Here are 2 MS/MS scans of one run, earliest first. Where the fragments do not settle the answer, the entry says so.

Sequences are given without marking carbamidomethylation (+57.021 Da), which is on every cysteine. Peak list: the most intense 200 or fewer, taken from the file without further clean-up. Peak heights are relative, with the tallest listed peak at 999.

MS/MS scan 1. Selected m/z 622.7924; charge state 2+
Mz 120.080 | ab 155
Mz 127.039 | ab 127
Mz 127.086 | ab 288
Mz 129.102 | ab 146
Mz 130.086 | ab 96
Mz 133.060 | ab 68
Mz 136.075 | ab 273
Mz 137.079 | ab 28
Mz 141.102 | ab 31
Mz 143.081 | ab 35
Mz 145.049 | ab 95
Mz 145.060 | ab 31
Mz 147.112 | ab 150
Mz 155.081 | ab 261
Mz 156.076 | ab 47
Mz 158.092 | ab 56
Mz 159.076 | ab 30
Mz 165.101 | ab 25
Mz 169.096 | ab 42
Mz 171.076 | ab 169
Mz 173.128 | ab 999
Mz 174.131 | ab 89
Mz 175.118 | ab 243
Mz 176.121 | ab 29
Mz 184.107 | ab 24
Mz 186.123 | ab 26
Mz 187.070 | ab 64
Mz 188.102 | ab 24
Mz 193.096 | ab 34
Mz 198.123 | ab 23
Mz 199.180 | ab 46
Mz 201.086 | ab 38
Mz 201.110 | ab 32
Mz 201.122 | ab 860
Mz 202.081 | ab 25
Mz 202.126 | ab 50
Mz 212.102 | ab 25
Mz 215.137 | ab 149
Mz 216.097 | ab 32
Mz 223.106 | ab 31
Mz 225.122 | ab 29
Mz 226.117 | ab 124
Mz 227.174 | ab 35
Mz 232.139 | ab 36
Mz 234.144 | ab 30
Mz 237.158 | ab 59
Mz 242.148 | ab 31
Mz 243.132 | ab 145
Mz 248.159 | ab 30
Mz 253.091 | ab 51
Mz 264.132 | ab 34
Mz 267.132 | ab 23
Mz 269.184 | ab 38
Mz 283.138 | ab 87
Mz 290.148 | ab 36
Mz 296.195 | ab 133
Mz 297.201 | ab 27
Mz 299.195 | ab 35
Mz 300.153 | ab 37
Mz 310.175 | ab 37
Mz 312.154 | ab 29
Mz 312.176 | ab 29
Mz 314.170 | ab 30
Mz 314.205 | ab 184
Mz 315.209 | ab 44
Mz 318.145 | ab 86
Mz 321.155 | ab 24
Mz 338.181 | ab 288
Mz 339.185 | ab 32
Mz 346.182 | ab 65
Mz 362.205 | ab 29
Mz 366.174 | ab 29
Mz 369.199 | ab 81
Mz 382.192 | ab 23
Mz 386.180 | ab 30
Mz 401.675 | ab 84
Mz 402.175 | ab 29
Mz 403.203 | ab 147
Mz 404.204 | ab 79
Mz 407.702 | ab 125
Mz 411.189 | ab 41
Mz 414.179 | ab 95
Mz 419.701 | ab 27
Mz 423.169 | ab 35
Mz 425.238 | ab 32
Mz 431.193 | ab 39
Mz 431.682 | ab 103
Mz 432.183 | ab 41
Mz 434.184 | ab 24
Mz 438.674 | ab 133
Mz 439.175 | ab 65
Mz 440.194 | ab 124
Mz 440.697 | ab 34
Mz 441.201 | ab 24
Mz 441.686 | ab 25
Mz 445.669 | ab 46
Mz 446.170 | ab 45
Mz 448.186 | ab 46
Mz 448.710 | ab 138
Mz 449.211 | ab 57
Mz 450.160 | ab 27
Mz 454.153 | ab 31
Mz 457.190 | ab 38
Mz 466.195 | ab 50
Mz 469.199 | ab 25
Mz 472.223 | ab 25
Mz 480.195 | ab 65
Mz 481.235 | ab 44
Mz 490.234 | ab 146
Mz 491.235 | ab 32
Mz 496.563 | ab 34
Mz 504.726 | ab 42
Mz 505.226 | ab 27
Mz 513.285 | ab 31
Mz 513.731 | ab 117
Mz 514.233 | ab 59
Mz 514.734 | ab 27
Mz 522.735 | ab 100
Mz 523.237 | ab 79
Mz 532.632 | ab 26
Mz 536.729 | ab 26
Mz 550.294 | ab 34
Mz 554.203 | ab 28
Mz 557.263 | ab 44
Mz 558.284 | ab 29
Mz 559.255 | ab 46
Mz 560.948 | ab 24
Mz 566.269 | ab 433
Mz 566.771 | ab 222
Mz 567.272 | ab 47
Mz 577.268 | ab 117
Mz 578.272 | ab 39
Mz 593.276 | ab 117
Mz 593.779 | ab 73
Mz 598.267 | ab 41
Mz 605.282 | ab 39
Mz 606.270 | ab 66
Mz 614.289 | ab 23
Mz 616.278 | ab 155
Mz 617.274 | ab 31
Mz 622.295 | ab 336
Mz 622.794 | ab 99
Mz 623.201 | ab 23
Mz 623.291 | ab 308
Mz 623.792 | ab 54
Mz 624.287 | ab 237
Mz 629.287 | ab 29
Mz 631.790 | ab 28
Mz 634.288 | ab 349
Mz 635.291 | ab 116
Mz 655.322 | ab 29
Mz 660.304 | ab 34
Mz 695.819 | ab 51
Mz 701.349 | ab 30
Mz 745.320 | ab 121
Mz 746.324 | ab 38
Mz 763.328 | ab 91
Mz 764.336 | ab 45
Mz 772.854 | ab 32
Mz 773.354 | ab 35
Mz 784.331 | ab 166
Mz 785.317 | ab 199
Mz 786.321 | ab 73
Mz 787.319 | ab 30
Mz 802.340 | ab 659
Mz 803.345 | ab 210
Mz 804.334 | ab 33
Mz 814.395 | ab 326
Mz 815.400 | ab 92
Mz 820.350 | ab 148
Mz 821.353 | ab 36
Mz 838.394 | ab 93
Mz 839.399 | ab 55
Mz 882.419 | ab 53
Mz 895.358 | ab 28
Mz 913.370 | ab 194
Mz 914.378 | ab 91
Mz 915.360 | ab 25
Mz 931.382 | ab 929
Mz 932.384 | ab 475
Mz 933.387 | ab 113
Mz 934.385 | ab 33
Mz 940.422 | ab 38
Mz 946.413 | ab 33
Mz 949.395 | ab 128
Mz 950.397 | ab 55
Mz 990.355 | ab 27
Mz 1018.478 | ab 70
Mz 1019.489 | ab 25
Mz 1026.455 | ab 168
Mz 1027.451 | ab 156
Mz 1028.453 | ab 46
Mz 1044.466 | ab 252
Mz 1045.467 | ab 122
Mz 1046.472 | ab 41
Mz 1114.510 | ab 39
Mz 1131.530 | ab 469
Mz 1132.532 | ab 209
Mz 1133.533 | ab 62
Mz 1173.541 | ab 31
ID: none found

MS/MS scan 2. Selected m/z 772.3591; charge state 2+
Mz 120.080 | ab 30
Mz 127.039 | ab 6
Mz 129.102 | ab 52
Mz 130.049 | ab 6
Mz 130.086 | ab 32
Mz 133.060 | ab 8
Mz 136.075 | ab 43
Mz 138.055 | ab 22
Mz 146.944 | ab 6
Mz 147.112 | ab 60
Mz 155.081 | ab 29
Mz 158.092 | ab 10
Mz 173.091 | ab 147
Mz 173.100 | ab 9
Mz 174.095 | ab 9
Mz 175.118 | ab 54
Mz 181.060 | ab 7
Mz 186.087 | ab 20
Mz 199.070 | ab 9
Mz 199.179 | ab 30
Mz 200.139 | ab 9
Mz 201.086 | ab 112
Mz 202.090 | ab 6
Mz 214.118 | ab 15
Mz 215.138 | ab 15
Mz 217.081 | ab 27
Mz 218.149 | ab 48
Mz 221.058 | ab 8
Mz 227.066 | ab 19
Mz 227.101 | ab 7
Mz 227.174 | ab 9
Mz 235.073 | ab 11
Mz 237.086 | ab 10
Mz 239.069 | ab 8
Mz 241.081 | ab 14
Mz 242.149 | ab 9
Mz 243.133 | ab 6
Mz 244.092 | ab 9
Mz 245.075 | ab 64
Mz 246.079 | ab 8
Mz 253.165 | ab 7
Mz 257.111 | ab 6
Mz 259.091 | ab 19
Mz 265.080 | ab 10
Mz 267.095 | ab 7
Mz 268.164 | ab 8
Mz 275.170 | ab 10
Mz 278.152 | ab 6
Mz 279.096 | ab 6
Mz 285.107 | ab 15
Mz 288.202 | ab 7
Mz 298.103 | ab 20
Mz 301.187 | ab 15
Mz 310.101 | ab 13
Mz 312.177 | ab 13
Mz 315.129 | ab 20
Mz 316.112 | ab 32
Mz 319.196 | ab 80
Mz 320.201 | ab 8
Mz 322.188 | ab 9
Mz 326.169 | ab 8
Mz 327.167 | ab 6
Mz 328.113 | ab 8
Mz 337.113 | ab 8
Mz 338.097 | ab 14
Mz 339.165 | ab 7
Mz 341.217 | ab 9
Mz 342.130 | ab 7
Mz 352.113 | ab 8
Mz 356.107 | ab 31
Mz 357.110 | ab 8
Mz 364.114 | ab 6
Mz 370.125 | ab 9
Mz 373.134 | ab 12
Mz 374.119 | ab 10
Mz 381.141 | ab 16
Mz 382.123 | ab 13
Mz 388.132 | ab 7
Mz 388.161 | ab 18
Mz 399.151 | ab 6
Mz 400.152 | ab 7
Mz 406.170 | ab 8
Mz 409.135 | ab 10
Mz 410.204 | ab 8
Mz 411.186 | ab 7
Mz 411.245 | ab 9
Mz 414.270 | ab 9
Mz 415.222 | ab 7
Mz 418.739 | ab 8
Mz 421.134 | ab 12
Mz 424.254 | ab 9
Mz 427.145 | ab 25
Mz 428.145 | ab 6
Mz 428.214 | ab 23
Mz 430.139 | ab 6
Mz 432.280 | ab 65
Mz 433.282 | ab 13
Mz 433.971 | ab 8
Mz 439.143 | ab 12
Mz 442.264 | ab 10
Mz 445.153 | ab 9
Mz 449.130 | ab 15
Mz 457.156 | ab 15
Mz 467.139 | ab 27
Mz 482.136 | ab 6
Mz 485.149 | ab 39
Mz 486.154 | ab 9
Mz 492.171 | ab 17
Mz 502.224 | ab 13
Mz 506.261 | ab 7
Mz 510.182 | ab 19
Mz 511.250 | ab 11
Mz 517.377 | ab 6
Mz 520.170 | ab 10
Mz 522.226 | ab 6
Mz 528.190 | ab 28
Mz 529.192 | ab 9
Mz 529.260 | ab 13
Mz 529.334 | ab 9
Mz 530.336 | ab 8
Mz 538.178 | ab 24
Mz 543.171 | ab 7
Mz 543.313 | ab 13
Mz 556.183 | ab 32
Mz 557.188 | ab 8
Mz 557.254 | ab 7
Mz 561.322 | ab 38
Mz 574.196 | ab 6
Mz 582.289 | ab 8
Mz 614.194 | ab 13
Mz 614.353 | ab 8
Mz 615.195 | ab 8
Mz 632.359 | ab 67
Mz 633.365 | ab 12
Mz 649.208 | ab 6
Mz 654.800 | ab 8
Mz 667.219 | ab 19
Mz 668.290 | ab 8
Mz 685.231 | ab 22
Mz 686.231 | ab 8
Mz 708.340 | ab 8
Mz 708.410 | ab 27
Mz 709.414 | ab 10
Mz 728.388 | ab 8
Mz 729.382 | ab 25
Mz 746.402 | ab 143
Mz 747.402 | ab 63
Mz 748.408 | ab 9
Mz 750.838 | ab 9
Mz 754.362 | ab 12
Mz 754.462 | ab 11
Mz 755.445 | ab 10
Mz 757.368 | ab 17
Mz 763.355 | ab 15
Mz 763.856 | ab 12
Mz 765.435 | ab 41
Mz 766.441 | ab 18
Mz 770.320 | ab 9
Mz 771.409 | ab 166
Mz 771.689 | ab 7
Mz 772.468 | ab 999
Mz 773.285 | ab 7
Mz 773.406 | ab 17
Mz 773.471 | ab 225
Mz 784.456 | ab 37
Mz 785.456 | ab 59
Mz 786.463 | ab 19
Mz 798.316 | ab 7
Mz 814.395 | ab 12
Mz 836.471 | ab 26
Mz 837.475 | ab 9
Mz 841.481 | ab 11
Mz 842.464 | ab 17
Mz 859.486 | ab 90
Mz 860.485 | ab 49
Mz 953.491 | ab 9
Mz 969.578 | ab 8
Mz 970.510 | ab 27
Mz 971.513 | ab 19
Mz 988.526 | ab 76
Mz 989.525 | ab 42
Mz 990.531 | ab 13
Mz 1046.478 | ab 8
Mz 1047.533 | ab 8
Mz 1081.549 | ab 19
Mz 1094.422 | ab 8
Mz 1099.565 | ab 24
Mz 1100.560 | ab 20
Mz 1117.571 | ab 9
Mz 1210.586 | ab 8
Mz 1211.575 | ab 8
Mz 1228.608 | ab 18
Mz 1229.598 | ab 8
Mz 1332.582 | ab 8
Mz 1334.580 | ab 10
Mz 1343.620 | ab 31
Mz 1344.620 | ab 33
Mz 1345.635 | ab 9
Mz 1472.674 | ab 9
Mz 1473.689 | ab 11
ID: AEDEE(-h2o)EINAELTAK
Reliability: 50%
Next best: AEDE(-h2o)EEINAELTAK (prob. 30%); AED(-h2o)EEEINAELTAK (prob. 10%)
Same sequence; the site is what is uncertain.
Ions assigned (first sequence): 173.091: a2; 746.402: y7; 201.086: b2; 859.486: y8; 319.196: y3; 988.526: y9; 632.359: y6; 432.280: y4; 245.075: ED internal; 747.402: y7 13C; 147.112: y1; 129.102: y1-H2O; 860.485: y8 13C; 218.149: y2; 989.525: y9 13C; 485.149: EDEE(-h2o) internal; 561.322: y5; 1344.620: y12 13C; 556.183: b5; 130.086: y1-NH3; 316.112: b3; 356.107: DEE(-h2o) internal; 1343.620: y12; 528.190: a5; 970.510: y9-H2O; 217.081: ED-CO internal; 427.145: b4-H2O; 729.382: y7-NH3; 538.178: b5-H2O; 1099.565: y10; 428.214: EINA internal; 685.231: b6; 186.087: NA internal; 1100.560: y10 13C; 315.129: NAE internal; 298.103: b3-H2O; 971.513: y9-H2O 13C; 227.066: ED-H2O internal; 1081.549: y10-H2O; 667.219: b6-H2O; 1228.608: y11; 842.464: y8-NH3; 215.138: LT internal; 301.187: y3-H2O; 763.355: prec-H2O^2+; 241.081: EE(-h2o) internal; 338.097: DEE(-h2o)-H2O internal; 433.282: y4 13C; 543.313: y5-H2O; 990.531: y9 13C2; 763.856: prec-H2O^2+ 13C; 633.365: y6 13C; 1473.689: y13 13C; 841.481: y8-H2O; 374.119: EDE internal; 158.092: NA-CO internal; 529.192: a5 13C; 748.408: y7 13C2; 1345.635: y12 13C2; 445.153: b4; 174.095: a2 13C; 370.125: EE(-h2o)E internal; 770.320: a7; 200.139: y2-H2O; 414.270: y4-H2O; 486.154: EDEE(-h2o) internal 13C; 1472.674: y13; 686.231: b6 13C; 728.388: y7-H2O; 1211.575: y11-NH3; 557.188: b5 13C; 357.110: DEE(-h2o) internal 13C; 614.353: y6-H2O; 246.079: ED internal 13C; 1094.422: b10-H2O; 1210.586: y11-H2O; 352.113: EE(-h2o)E-H2O internal; 320.201: y3 13C; 798.316: b7; 428.145: b4-H2O 13C; 243.133: EI internal; 202.090: b2 13C

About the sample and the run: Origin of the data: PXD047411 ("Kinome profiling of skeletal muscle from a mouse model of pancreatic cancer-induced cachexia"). The sample is from Mus musculus. Experimental condition: strain: C57BL/6J; material: quadriceps muscle; extract: multiplexed kinase inhibitor bead enrichment. The peptides come from proteins digested with trypsin. MS/MS on Q Exactive HF, fragmentation by HCD.